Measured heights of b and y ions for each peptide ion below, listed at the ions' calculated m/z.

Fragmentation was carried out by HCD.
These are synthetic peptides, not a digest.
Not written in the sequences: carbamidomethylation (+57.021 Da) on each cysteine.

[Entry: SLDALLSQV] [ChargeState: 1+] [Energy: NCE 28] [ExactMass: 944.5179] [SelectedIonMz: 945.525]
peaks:
201.12,10% [b2] 246.14,14% [y2] 316.15,30% [b3] 333.18,15% [y3] 387.19,74% [b4] 446.26,15% [y4]
500.27,100% [b5] 559.34,6% [y5] 613.36,40% [b6] 700.39,21% [b7] 828.45,7% [b8]

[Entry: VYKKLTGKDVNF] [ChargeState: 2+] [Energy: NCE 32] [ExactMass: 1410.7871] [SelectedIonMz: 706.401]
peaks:
166.09,21% [y1] 263.14,39% [b2] 280.13,84% [y2] 379.20,7% [y3] 391.23,14% [b3] 459.79,9% [b8++]
511.29,10% [y9++] 517.31,44% [b9++] 519.33,27% [b4] 566.84,72% [b10++] 575.33,91% [y10++] 622.32,13% [y5]
623.86,79% [b11++] 632.41,45% [b5] 656.87,37% [y11++] 679.34,40% [y6] 733.46,22% [b6] 780.39,58% [y7]
790.48,7% [b7] 893.47,77% [y8] 918.58,15% [b8] 1021.57,100% [y9] 1033.60,29% [b9] 1132.67,50% [b10]
1149.66,38% [y10]

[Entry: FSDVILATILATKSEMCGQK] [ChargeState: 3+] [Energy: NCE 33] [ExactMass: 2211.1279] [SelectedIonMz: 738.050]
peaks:
147.11,31% [y1] 235.11,46% [b2] 332.19,14% [y3] 350.13,99% [b3] 449.20,37% [b4] 626.80,24% [y11++]
733.87,34% [y13++] 769.39,57% [y14++] 825.93,100% [y15++] 839.34,58% [y7] 882.47,83% [y16++] 967.43,29% [y8]
989.52,37% [y18++] 1033.04,26% [y19++] 1068.48,41% [y9] 1139.52,67% [y10] 1252.60,60% [y11]

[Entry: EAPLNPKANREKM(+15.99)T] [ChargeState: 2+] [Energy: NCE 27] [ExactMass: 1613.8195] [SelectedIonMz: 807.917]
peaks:
201.09,3% [b2] 267.10,2% [y2] 298.14,4% [b3] 395.20,3% [y3] 411.22,3% [b4] 411.23,3% [b8++]
497.26,3% [y8++] 525.27,9% [b5] 545.79,6% [y9++] 602.81,15% [y10++] 674.87,11% [b12++] 707.88,100% [y12++]
743.40,18% [y13++] 748.39,10% [b13++] 794.38,6% [y6] 865.42,6% [y7] 993.51,3% [y8] 1090.57,46% [y9]
1204.61,9% [y10] 1220.64,2% [b11] 1317.69,2% [y11] 1348.73,2% [b12] 1414.75,3% [y12]

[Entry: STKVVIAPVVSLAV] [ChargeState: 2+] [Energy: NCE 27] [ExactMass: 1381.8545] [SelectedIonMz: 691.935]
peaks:
118.09,8% [y1] 189.09,3% [b2] 189.12,54% [y2] 302.21,13% [y3] 317.18,7% [b3] 350.22,3% [b7++]
389.24,13% [y4] 398.75,60% [b8++] 416.25,13% [b4] 448.28,53% [b9++] 488.31,9% [y5] 497.82,84% [b10++]
515.32,29% [b5] 541.33,100% [b11++] 597.88,15% [b12++] 628.40,71% [b6] 633.40,27% [b13++] 648.42,3% [y13++]
684.43,31% [y7] 699.44,94% [b7] 755.47,29% [y8] 796.49,3% [b8] 868.55,4% [y9] 895.56,65% [b9]
967.62,2% [y10] 994.63,42% [b10] 1081.66,56% [b11] 1194.75,17% [b12] 1265.78,4% [b13]

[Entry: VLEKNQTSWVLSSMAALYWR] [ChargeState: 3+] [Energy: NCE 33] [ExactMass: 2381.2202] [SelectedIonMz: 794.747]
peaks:
175.12,86% [y1] 213.16,57% [b2] 342.20,13% [b3] 524.26,38% [y3] 543.78,10% [b9++] 637.35,14% [y4]
708.38,53% [y5] 779.42,75% [y6] 785.40,12% [y13++] 900.48,17% [b8] 910.46,14% [y7] 997.49,86% [y8]
1084.52,100% [y9] 1085.54,53% [y18++] 1086.56,49% [b9] 1197.61,35% [y10]